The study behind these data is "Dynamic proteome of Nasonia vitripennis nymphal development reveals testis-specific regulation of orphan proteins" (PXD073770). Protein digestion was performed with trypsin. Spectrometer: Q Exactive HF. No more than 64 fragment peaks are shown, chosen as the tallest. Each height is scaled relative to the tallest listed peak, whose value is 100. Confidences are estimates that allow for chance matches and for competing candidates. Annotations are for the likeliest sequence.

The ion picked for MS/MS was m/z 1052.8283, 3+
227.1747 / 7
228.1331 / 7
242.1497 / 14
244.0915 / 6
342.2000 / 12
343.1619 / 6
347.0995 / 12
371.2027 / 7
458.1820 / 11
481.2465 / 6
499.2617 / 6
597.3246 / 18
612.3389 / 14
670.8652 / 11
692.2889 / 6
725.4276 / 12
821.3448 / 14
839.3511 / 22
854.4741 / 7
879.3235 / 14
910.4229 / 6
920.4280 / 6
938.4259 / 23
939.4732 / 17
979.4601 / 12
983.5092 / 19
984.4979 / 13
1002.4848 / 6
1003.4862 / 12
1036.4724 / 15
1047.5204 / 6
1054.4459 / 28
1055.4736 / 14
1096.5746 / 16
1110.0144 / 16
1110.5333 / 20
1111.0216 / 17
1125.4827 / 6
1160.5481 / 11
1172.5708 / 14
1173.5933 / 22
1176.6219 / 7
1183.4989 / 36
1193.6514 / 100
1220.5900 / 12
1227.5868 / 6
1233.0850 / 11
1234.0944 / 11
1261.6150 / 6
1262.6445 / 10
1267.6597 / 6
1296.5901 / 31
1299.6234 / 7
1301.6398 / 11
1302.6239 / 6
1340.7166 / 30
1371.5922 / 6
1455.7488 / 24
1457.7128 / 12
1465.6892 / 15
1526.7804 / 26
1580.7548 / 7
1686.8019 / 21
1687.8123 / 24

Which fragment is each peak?
371.2027: y3
499.2617: y4
612.3389: y5
725.4276: y6
854.4741: y7
983.5092: y8
1193.6514: y10
597.3246: y10^2
1340.7166: y11
670.8652: y11^2
1455.7488: y12
1526.7804: y13
1686.8019: y14
979.4601: y17^2
1036.4724: y18^2
1110.0144: y19^2
1233.0850: y21^2
343.1619: b4
458.1820: b5
692.2889: b7
839.3511: b8
938.4259: b9
1371.5922: b13
481.2465: y4-18
1176.6219: y10-17
821.3448: b8-18
920.4280: b9-18
910.4229: a9
227.1747: int LL
242.1497: int LQ
244.0915: int GGE
347.0995: int C[Carbamidomethyl]AD
1687.8123: y14 iso1

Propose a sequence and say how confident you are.
VGGEDSFFVFNGDVC[Carbamidomethyl]ADFPLEELLQSHK - 99%